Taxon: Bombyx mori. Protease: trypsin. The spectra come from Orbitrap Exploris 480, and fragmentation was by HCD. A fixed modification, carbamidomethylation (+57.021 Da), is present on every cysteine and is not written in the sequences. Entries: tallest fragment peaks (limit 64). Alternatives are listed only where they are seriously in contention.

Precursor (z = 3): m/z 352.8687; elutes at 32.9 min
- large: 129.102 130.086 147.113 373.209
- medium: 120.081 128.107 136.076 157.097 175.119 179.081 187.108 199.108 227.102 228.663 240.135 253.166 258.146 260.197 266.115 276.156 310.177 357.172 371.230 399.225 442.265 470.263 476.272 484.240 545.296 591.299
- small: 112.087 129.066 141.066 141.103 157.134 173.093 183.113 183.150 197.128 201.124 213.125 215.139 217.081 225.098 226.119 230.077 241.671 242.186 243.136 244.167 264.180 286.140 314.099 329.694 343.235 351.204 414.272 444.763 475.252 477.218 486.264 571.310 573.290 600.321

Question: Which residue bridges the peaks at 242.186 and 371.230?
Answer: Observed 129.044, residue mass 129.043, matched to glutamate (E).

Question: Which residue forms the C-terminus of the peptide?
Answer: Lysine, written K.

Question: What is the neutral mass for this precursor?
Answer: Subtract 1.00728 from the m/z and multiply the result by 3: 1055.584 Da.

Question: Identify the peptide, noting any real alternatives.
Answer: IKELAEPEK, firm

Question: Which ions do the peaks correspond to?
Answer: y1-H2O 129.102, y1-NH3 130.086, y1 147.113, y3 2+ 187.108, b2 242.186, y2-H2O 258.146, y2 276.156, a3 343.235, b3 371.230, y3 373.209, internal-KELA 442.265, y4-H2O 484.240, y5 573.290

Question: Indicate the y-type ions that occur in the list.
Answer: y1, y2, y3 and y5.

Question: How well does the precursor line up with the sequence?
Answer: Theoretical m/z 352.8694; mass error -1.9 ppm.

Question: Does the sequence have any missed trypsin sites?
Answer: 1 missed: after K2.